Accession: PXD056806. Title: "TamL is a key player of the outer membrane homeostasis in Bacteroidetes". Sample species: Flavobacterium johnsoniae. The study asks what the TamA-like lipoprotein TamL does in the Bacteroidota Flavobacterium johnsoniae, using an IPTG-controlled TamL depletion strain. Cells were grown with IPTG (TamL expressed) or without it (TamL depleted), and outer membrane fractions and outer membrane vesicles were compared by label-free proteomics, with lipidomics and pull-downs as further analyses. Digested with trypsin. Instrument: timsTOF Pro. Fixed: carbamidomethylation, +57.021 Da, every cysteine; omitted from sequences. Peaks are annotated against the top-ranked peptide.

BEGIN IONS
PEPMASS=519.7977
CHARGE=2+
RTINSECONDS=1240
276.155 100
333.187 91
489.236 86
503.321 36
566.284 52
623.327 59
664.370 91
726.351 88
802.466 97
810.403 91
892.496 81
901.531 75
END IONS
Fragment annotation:
y2	276.155
y7	802.466
y8	901.531
b6	664.370
b8	892.496
Leading candidate: HVNSILVEK
Certainty: high
Other possibilities: none in contention
Modifications: none; Chemical formula: C46H79N13O14; Theoretical neutral mass: 1037.5869 Da; Precursor mass error: -5.9 ppm; Bond coverage: 5 of 8; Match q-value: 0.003; Measured neutral mass: 1037.581 Da